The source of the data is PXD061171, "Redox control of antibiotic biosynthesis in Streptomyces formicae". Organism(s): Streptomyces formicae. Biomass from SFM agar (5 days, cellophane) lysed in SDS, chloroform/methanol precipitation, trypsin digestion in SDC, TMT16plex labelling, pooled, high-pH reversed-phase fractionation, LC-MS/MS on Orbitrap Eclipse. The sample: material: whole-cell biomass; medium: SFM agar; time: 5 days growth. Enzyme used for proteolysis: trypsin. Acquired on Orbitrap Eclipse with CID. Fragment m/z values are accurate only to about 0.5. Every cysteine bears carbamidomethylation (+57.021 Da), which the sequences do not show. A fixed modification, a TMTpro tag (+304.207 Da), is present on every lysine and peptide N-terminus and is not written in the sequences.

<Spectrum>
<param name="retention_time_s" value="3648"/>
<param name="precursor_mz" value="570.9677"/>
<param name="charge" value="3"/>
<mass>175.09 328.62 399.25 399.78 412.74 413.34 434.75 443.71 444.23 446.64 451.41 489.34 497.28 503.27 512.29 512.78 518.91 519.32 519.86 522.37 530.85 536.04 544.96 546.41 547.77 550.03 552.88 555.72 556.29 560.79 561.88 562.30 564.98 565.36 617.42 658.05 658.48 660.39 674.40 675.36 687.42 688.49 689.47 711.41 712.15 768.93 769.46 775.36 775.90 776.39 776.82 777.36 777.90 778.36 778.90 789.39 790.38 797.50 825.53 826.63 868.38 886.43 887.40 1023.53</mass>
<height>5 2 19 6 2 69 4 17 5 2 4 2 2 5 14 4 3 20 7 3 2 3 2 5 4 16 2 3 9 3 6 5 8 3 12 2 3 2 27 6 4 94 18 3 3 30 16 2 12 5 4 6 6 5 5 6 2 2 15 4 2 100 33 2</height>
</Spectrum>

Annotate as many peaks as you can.
175.09: y1, 674.40: y5, 789.39: y6, 886.43: y7, 443.71: y7++, 1023.53: y8, 512.29: y8++, 547.77: y9++, 489.34: b2, 546.41: b3, 617.42: b4, 688.49: b5, 825.53: b6, 413.34: b6++, 519.32: b8++, 711.41: b11++, 768.93: b12++, 556.29: y4-NH3, 564.98: prec-H2O+++, 675.36: y5 isotope, 689.47: b5 isotope, 790.38: y6 isotope, 826.63: b6 isotope, 887.40: y7 isotope

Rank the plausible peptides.
- ALGAAHPDTPWDR	secure